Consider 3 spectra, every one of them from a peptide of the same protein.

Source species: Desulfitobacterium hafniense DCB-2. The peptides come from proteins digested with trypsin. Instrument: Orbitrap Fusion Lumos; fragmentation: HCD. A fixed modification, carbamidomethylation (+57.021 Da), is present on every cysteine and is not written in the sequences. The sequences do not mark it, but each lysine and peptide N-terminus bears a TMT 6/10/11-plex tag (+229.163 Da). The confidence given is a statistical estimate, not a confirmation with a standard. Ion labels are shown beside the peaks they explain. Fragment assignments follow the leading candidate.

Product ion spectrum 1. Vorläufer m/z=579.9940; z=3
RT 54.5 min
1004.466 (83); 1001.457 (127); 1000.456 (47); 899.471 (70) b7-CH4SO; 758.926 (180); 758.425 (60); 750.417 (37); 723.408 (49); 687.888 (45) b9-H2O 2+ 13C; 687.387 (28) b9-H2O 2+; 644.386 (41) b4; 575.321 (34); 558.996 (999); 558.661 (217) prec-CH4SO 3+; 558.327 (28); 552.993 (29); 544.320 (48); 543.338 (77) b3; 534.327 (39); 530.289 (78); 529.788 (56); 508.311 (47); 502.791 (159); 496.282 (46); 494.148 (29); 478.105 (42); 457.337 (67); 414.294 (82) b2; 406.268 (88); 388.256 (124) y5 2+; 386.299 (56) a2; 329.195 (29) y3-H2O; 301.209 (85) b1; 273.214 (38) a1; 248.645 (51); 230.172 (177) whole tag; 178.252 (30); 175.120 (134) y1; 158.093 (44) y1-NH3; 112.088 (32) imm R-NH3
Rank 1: AIETM(+15.99)GDKATAR [very strong, 99%]

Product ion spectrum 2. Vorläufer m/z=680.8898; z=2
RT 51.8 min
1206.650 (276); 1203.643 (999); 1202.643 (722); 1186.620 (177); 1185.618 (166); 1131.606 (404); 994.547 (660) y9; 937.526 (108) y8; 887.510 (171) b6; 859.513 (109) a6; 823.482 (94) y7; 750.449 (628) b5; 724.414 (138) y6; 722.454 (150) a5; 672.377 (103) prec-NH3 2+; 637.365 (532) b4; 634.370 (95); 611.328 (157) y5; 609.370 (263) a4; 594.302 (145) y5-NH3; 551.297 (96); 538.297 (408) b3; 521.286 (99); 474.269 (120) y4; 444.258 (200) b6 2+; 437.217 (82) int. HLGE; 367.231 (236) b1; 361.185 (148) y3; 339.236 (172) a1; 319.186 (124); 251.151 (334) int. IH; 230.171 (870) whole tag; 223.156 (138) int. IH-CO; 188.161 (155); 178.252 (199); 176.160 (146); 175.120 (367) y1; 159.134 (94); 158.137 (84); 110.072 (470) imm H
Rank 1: HGNVIHLGER [very strong, 99%]

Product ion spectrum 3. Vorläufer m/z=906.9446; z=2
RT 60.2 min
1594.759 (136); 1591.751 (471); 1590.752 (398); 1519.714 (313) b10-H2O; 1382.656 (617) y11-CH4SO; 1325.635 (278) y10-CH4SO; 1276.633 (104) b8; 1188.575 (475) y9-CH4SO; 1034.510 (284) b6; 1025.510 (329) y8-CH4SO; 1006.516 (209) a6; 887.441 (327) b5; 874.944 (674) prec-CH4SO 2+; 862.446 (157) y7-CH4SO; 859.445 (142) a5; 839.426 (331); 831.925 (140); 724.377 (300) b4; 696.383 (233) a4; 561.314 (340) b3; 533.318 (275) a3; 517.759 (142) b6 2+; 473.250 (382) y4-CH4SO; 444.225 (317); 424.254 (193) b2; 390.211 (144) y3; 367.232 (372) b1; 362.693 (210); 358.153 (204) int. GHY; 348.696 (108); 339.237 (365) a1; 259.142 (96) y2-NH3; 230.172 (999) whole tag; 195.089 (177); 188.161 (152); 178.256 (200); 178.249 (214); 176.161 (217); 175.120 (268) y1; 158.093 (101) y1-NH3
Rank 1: HGHYYFIEM(+15.99)NTR [very strong, 99%]

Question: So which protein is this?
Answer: Biotin carboxylase (Dhaf_3507, B8FQ64).

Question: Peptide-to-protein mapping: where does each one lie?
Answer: AIETMGDKATAR (109-120), HGNVIHLGER (218-227), HGHYYFIEMNTR (281-292).

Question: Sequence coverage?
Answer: Of 448 residues, they cover 34 (8%).